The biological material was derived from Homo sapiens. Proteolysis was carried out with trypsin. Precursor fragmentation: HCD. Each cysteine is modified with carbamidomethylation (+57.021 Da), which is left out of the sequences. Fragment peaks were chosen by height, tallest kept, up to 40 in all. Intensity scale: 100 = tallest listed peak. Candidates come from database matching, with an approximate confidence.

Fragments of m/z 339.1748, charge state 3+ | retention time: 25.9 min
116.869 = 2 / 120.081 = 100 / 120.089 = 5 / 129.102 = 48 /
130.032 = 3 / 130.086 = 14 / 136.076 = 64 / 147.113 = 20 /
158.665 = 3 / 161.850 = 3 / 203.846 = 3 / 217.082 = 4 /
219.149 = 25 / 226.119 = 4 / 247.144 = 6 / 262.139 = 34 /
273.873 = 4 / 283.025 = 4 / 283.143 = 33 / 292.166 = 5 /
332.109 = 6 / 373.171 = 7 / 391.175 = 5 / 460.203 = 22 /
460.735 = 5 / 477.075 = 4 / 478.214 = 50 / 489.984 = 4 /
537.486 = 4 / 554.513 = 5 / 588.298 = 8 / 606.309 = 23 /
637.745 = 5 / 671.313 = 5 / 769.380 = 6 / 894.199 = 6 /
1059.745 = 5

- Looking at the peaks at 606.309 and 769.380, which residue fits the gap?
  Measured gap 163.071 versus residue mass 163.063: a match to tyrosine (Y).

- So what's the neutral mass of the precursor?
  The value is 1014.503 Da, the product of (m/z − 1.00728) and 3.

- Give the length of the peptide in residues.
  Length: 8 residues.

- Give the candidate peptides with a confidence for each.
  VFYKSEDK
Reliability: 0.99

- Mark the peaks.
  y1 147.11
y2 262.14
y4 478.21
y5 606.31
y6 769.38
b2 247.14
y1-H2O 129.10
y1-NH3 130.09
y3-H2O 373.17
y4-H2O 460.20
y5-H2O 588.30
a2 219.15
internal SE 217.08
internal YK 292.17
internal SED 332.11
imm F 120.08
imm Y 136.08